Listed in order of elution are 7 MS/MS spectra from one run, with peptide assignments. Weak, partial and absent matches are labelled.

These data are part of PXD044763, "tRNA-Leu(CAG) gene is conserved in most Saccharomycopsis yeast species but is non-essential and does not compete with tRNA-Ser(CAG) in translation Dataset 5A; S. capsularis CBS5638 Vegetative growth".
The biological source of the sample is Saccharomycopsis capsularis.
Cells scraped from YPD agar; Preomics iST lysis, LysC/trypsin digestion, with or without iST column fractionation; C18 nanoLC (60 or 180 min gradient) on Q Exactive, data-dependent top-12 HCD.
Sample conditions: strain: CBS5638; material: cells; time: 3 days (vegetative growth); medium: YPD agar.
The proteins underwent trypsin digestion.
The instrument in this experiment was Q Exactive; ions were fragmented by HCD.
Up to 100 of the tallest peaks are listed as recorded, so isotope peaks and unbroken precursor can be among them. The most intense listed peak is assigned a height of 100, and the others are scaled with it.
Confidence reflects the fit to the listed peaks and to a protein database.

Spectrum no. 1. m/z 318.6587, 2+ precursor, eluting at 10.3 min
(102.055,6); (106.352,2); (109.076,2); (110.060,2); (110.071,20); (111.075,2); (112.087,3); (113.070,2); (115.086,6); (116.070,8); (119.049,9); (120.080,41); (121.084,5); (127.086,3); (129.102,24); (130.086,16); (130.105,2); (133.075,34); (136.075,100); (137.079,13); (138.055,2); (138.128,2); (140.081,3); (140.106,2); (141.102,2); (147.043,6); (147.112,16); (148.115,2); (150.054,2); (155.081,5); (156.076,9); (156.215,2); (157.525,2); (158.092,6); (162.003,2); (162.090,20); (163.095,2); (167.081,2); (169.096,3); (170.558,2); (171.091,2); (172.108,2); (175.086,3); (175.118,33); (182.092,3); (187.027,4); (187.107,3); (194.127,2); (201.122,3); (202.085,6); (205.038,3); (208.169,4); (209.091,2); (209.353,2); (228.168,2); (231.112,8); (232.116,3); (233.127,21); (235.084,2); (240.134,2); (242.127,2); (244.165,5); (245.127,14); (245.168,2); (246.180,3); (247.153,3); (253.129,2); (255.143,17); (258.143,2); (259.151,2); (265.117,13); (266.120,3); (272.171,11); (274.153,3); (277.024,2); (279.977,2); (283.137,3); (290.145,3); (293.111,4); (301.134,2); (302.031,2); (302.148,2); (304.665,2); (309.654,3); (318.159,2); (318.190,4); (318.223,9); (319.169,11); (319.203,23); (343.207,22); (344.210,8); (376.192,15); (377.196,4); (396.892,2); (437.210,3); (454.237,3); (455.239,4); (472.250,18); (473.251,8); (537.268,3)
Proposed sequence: unidentified
Measured neutral mass: 635.303 Da

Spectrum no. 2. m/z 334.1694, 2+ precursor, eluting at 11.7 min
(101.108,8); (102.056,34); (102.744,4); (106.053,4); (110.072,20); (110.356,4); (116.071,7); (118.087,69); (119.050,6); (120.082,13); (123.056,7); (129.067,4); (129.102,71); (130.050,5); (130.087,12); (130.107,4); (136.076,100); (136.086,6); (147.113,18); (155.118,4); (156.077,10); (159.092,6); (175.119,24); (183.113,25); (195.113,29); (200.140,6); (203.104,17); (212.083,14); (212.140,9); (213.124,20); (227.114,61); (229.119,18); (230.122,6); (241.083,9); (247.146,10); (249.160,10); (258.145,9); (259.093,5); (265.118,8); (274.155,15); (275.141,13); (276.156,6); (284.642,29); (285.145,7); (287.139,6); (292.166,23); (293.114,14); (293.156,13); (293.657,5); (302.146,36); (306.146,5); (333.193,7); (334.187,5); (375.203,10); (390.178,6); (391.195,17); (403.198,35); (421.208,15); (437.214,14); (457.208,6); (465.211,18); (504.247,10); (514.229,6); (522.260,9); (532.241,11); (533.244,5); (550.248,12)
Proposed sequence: unassigned
Measured neutral mass: 666.324 Da

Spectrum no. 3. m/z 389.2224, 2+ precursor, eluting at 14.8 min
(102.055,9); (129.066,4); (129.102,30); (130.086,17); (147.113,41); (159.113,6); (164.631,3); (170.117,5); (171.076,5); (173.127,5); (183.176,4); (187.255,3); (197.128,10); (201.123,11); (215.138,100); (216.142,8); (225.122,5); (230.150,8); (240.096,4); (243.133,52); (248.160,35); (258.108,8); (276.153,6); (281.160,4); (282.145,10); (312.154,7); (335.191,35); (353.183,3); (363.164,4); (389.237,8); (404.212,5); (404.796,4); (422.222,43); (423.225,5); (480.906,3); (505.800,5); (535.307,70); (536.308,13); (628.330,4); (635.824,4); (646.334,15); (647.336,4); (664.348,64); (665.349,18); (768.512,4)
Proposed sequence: IELSSTK (prob. 98%)
Modifications: none
Error: +2.9 ppm
Matched intensity: 83%
Bonds covered: 6 of 6
Measured neutral mass: 776.430 Da
Residues the ladder does not order: none
Peak labels: [(147.113, "y1"), (248.160, "y2"), (335.191, "y3"), (422.222, "y4"), (535.307, "y5"), (664.348, "y6"), (243.133, "b2"), (129.102, "y1-H2O"), (130.086, "y1-NH3"), (230.150, "y2-H2O"), (404.212, "y4-H2O"), (646.334, "y6-H2O"), (225.122, "b2-H2O"), (215.138, "a2"), (173.127, "LS-CO internal"), (201.123, "LS internal"), (102.055, "imm. E"), (216.142, "a2 13C"), (423.225, "y4 13C"), (536.308, "y5 13C"), (647.336, "y6-H2O 13C"), (665.349, "y6 13C")]

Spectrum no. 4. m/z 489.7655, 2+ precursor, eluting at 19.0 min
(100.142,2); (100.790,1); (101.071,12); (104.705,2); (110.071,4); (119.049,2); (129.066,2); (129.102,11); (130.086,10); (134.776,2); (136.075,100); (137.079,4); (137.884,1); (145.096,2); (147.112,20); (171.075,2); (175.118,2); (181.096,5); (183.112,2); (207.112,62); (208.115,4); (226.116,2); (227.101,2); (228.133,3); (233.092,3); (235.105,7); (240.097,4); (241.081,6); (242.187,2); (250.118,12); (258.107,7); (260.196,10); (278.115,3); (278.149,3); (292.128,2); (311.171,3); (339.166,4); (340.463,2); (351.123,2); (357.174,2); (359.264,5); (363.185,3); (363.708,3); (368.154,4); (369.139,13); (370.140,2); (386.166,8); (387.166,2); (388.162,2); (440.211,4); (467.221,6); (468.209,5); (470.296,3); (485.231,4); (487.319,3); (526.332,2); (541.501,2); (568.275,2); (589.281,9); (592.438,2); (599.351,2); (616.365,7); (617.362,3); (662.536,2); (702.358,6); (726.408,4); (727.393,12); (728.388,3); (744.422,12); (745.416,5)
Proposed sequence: AYQEQVLK (prob. 95%)
Modifications: none
Error: -1.8 ppm
Matched intensity: 71%
Bonds covered: 6 of 7
Measured neutral mass: 977.516 Da
Residues the ladder does not order: A1-Y2
Peak labels: [(147.112, "y1"), (260.196, "y2"), (359.264, "y3"), (487.319, "y4"), (616.365, "y5"), (744.422, "y6"), (235.105, "b2"), (129.102, "y1-H2O"), (130.086, "y1-NH3"), (242.187, "y2-H2O"), (470.296, "y4-NH3"), (726.408, "y6-H2O"), (727.393, "y6-NH3"), (363.708, "y6-H2O^2+"), (207.112, "a2"), (228.133, "QV internal"), (240.097, "QE-H2O internal"), (258.107, "QE internal"), (292.128, "YQ internal"), (339.166, "EQV-H2O internal"), (357.174, "EQV internal"), (368.154, "QEQ-H2O internal"), (386.166, "QEQ internal"), (485.231, "QEQV internal"), (101.071, "imm. Q"), (136.075, "imm. Y"), (137.079, "imm. Y 13C"), (208.115, "a2 13C"), (387.166, "QEQ internal 13C")]

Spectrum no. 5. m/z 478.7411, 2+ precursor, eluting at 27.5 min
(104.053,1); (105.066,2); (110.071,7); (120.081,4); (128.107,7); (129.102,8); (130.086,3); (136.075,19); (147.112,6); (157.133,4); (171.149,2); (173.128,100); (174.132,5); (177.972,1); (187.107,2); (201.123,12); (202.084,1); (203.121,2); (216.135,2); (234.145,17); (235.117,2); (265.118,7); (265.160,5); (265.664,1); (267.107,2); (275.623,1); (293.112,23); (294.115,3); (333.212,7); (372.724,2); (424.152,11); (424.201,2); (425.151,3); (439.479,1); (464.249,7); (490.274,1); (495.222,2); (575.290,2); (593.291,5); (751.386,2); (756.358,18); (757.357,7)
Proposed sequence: SIYEMVSK (prob. 95%)
Modifications: none
Error: -0.9 ppm
Matched intensity: 83%
Bonds covered: 6 of 7
Measured neutral mass: 955.468 Da
Residues the ladder does not order: S1-I2
Peak labels: [(147.112, "y1"), (234.145, "y2"), (333.212, "y3"), (464.249, "y4"), (593.291, "y5"), (756.358, "y6"), (201.123, "b2"), (129.102, "y1-H2O"), (130.086, "y1-NH3"), (216.135, "y2-H2O"), (575.290, "y5-H2O"), (173.128, "a2"), (187.107, "VS internal"), (265.118, "YE-CO internal"), (293.112, "YE internal"), (424.152, "YEM internal"), (104.053, "imm. M"), (136.075, "imm. Y"), (174.132, "a2 13C"), (294.115, "YE internal 13C"), (425.151, "YEM internal 13C"), (757.357, "y6 13C")]

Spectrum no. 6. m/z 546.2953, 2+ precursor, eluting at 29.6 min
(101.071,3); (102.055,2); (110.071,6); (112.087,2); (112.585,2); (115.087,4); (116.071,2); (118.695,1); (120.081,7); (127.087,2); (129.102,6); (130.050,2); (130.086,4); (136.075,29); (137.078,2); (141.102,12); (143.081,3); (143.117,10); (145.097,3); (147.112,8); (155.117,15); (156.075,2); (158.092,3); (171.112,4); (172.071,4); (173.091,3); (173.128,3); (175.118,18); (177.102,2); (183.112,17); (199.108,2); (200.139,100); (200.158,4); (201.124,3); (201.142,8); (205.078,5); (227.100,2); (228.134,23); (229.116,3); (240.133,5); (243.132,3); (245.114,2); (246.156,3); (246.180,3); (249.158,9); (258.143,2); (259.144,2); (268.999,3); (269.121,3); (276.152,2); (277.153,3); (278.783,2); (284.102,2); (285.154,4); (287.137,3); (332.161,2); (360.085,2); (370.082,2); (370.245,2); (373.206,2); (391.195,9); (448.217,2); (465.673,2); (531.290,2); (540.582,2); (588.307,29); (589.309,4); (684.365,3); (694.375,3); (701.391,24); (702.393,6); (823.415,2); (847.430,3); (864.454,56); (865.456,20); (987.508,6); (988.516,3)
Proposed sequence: NIYIGNIER (prob. 80%)
Measured neutral mass: 1090.576 Da
Peak labels: [(175.118, "y1"), (531.290, "y4"), (588.307, "y5"), (701.391, "y6"), (864.454, "y7"), (228.134, "b2"), (391.195, "b3"), (158.092, "y1-NH3"), (287.137, "y2-NH3"), (684.365, "y6-NH3"), (847.430, "y7-NH3"), (200.139, "a2"), (143.117, "IG-CO internal"), (171.112, "IG internal"), (172.071, "GN internal"), (243.132, "IE internal"), (249.158, "IY-CO internal"), (277.153, "IY internal"), (285.154, "IGN internal"), (448.217, "YIGN internal"), (102.055, "imm. E"), (112.087, "imm. R-NH3"), (136.075, "imm. Y"), (137.078, "imm. Y 13C"), (201.142, "a2 13C"), (589.309, "y5 13C"), (702.393, "y6 13C"), (865.456, "y7 13C")]

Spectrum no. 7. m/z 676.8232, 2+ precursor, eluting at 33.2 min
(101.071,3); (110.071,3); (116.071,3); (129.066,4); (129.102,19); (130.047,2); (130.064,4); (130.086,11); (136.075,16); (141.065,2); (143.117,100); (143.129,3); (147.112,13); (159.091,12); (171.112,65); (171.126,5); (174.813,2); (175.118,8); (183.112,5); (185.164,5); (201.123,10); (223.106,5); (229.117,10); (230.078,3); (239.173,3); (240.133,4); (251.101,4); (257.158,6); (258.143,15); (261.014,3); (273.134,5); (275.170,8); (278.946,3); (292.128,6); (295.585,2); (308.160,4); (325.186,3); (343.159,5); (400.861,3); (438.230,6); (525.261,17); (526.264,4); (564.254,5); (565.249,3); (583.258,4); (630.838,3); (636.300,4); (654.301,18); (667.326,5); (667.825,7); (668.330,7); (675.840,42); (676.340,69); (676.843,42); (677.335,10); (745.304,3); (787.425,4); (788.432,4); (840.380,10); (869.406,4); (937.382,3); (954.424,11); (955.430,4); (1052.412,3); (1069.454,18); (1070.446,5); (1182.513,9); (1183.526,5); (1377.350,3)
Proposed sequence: unidentified
Measured neutral mass: 1351.632 Da